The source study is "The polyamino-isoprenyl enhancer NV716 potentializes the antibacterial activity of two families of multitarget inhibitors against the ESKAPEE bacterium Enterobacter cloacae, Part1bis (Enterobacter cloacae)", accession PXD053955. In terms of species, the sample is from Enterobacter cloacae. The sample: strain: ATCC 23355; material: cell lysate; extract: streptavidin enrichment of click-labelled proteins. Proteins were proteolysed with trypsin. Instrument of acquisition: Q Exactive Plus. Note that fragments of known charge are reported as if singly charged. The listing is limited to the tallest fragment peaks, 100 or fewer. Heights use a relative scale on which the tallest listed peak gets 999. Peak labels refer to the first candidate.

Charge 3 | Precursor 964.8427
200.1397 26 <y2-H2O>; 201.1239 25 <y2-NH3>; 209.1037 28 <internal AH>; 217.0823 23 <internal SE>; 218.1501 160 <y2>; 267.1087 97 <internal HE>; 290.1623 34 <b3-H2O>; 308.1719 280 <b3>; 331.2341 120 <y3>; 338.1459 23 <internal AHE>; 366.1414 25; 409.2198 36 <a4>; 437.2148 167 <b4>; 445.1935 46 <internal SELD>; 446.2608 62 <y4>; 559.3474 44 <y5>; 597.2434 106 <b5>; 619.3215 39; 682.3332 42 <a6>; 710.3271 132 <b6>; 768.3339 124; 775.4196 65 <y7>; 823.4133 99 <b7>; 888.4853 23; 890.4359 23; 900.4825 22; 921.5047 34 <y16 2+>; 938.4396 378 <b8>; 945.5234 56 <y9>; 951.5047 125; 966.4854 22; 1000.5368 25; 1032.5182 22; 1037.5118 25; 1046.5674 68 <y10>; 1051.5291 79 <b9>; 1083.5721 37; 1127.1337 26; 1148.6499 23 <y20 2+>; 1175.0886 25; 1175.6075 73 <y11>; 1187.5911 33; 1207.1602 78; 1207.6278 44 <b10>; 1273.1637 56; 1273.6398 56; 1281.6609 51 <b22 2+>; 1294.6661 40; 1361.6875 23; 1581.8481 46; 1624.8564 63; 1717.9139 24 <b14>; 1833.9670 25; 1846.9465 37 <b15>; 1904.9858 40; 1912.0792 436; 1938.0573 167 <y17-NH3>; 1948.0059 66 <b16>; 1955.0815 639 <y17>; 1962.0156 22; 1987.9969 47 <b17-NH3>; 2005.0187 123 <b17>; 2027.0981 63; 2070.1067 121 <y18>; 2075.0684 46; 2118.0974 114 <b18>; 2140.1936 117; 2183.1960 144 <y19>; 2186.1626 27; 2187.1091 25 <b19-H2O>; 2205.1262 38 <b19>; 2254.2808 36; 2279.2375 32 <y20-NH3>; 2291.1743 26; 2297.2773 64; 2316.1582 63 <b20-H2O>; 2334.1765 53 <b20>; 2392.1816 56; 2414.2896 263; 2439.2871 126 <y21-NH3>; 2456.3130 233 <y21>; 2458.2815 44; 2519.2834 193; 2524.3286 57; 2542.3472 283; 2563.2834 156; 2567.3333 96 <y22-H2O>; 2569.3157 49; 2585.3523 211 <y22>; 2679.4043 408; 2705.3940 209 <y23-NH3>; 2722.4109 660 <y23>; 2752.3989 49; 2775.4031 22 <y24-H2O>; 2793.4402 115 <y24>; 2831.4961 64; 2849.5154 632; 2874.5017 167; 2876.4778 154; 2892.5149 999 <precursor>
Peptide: VAHEC(cam)ILDIRPLK(carb)EETGISELDIAK (fair, 70%)